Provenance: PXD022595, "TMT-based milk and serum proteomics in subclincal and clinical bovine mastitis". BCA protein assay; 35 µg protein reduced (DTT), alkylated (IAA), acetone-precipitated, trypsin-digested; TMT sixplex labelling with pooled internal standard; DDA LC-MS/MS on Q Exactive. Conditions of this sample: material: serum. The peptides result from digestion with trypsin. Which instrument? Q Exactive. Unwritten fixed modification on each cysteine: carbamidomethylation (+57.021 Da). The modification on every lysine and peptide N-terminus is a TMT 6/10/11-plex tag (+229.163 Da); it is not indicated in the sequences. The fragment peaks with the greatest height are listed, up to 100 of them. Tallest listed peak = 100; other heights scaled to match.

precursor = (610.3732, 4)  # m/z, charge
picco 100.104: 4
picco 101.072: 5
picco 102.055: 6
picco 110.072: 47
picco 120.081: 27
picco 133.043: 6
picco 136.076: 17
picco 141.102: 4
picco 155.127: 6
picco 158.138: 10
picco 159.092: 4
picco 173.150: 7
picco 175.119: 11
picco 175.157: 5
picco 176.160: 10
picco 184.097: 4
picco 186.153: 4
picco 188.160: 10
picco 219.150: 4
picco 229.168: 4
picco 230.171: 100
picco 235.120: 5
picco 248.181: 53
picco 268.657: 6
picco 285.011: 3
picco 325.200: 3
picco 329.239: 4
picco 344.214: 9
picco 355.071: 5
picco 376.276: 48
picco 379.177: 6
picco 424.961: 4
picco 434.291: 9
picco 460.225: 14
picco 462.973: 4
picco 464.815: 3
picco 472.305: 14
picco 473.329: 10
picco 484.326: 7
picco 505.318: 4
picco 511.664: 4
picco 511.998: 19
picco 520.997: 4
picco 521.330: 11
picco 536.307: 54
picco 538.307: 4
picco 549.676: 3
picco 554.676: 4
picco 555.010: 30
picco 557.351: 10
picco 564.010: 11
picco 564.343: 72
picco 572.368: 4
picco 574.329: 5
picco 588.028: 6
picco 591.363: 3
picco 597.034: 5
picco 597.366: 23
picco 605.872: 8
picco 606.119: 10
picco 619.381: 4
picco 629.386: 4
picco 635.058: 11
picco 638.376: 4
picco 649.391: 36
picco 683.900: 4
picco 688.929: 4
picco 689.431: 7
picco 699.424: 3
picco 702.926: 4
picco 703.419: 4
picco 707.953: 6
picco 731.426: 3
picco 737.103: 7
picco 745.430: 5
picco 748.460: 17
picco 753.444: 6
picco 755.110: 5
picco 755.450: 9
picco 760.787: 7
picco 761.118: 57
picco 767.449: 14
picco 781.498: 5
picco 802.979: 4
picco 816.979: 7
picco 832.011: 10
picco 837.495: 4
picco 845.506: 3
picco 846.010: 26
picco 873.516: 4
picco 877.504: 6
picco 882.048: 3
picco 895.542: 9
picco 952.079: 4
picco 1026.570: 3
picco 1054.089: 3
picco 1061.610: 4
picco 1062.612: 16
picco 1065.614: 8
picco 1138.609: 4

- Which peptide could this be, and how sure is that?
  NLKKENFEVLCK
ID confidence: high

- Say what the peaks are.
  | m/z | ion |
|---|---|
| 102.055 | immonium E |
| 120.081 | immonium F |
| 133.043 | immonium C(cam) |
| 230.171 | intact tag |
| 268.657 | y_2++ |
| 325.200 | y_3++ |
| 344.214 | b_1 |
| 376.276 | y_1 |
| 434.291 | b_5+++ |
| 472.305 | b_6+++ |
| 521.330 | b_7+++ |
| 536.307 | y_2 |
| 564.343 | b_8+++ |
| 597.366 | b_9+++ |
| 605.872 | p-H2O++++ |
| 606.119 | p-NH3++++ |
| 635.058 | b_10+++ |
| 649.391 | y_3 |
| 707.953 | b_6++ |
| 731.426 | y_4-NH3 |
| 748.460 | y_4 |
| 837.495 | b_8-NH3++ |
| 846.010 | b_8++ |
| 877.504 | y_5 |
| 895.542 | b_9++ |
| 952.079 | b_10++ |
| 1138.609 | y_7 |